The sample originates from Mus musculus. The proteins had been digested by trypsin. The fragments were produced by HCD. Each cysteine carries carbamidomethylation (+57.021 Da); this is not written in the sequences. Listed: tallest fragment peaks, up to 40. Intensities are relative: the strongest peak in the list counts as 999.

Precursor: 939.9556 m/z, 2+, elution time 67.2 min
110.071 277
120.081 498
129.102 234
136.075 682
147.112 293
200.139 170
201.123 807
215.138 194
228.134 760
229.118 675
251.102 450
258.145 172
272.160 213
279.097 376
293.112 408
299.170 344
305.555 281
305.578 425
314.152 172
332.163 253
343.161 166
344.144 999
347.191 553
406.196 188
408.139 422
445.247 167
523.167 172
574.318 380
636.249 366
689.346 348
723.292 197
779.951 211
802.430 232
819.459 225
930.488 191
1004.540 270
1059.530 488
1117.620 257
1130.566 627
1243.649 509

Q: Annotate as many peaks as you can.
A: 129.102 (y1-H2O), 136.075 (imm(Y)), 147.112 (y1), 200.139 (int. NI-CO), 201.123 (a2), 228.134 (int. NI), 229.118 (b2), 251.102 (int. DY-CO), 258.145 (y2-H2O), 279.097 (int. DY), 293.112 (int. YE), 299.170 (int. NIA), 343.161 (int. LDN), 344.144 (b3), 347.191 (y3), 406.196 (int. YEL), 408.139 (int. DYE), 574.318 (y5), 636.249 (b5), 689.346 (y6), 802.430 (y7), 930.488 (y8), 1059.530 (y9), 1130.566 (y10), 1243.649 (y11)

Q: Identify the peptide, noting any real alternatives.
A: DLDYELAEQLDNIAEK (confidence 99%)

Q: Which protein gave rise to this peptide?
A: Collagen alpha-3(VI) chain (Col6a3, E9PWQ3), residues 2009 to 2024.